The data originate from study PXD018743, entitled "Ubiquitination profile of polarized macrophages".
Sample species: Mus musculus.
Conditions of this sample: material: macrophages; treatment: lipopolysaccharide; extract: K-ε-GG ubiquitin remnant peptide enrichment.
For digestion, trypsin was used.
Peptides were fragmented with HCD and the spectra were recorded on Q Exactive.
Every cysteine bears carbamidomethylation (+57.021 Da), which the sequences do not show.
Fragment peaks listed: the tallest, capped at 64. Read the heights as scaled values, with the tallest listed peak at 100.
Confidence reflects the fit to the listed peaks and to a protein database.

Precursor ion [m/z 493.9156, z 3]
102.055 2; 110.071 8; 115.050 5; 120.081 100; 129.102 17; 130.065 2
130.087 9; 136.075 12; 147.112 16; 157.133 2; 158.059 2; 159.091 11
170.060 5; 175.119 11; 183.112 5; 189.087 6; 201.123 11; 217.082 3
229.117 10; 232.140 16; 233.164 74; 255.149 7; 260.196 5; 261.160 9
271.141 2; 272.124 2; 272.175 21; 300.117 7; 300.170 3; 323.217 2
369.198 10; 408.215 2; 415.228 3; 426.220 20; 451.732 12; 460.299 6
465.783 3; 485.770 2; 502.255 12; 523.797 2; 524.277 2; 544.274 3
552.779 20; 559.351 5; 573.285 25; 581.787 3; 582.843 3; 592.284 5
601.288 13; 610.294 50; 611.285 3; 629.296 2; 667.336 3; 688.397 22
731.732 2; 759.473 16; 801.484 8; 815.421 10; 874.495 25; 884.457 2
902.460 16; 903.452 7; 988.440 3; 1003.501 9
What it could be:
1. FIDTTSK[GG]FGHGR, probability 99%
Mods: a diglycine remnant of ubiquitin on K7 | Elemental formula: C65H98N20O20 | Calculated mass: 1478.7266 Da | Explained intensity: 63% | Bonds covered: 10 of 11 | Protein match: Large ribosomal subunit protein uL3 (Rpl3, P27659) | Protein's organism: Mus musculus | Order not shown by the fragments: F1-I2
Fragment assignments: 110.07 is immonium H, 120.08 is immonium F, 175.12 is y1, 189.09 is int TS, 201.12 is int ID-CO, 217.08 is int DT, 229.12 is int ID, 232.14 is y2, 233.16 is a2, 261.16 is b2, 369.20 is y3, 408.22 is y6++, 426.22 is y4, 451.73 is y7++, 502.26 is y8++, 544.27 is y9-NH3++, 552.78 is y9++, 573.29 is y5, 601.29 is y10-H2O++, 610.29 is y10++, 815.42 is y6, 884.46 is y7-H2O, 902.46 is y7, 1003.50 is y8